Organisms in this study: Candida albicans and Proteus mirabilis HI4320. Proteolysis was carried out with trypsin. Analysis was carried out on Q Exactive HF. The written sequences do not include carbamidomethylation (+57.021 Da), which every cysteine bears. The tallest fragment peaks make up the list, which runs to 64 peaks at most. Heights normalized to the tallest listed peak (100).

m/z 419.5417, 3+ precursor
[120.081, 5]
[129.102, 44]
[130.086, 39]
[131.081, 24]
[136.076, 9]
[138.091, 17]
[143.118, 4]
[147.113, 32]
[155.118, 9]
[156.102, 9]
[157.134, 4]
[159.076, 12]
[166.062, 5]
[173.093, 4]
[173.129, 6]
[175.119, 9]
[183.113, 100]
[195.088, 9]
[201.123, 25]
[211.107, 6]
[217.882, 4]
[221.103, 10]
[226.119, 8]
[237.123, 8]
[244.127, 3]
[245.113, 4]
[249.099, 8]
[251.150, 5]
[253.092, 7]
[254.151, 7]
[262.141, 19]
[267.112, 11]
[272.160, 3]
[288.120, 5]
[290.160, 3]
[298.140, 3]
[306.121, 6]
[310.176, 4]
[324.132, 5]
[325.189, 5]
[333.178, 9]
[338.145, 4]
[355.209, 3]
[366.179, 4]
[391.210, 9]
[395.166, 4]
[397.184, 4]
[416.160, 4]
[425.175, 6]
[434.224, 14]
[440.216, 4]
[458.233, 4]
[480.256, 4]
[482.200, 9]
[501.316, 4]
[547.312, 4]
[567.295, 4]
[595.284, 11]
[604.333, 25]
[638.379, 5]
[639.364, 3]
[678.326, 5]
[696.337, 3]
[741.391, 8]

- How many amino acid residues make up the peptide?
  12 amino acid residues.

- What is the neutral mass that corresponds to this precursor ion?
  With 1.00728 as the proton mass, (m/z − 1.00728) × 3 = 1255.603 Da.

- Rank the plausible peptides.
  EVSAEHGLTADK (confidence 99%)

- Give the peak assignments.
  y1-18 = 129.102; y1-17 = 130.086; y1 = 147.113; y6 = 604.333; a2 = 201.123; y2 = 262.141; y4 = 434.224; y3 = 333.178; y7 = 741.391; int(GLT-18) = 254.151; b2-18 = 211.107; int(EHG-18) = 306.121; int(SAE) = 288.120; int(EHG) = 324.132; y2-17 = 245.113; int(AEHG) = 395.166; int(AEH) = 338.145; y5 = 547.312; b3-18 = 298.140; y2-18 = 244.127; int(GLT) = 272.160

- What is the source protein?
  Acetyltransferase (PMI3461, B4F2M8, Proteus mirabilis), residues 30 to 41.